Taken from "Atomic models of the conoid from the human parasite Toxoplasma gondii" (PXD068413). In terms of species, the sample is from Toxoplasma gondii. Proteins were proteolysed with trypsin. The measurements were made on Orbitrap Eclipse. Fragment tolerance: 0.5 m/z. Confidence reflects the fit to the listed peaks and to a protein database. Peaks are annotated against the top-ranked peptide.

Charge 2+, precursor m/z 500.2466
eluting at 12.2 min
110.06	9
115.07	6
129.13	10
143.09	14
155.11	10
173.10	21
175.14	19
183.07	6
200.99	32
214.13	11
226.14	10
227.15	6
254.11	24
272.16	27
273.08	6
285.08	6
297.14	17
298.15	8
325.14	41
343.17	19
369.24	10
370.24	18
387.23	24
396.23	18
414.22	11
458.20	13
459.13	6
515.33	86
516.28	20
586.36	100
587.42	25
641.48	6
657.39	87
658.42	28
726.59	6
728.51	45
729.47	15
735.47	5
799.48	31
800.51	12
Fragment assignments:
y1	175.14
y3	387.23
y4	458.20
y5	515.33
y6	586.36
y7	657.39
y8	728.51
y9	799.48
b2	200.99
b3	272.16
b4	343.17
b5	414.22
y3-18	369.24
y3-17	370.24
b2-18	183.07
b3-18	254.11
b4-18	325.14
b5-18	396.23
a2	173.10
y5 M+1	516.28
y6 M+1	587.42
y7 M+1	658.42
y8 M+1	729.47
y9 M+1	800.51
Top candidate: EAAAAAGAPDR
Probability correct: 99%
Chemical formula: C40H66N14O16
Monoisotopic mass: 998.4781 Da
Explained intensity: 84%
Protein match: G protein gamma domain-containing protein (TGME49_252880, S8FDT0)
Position in protein: 1098-1108
Measured neutral mass: 998.479 Da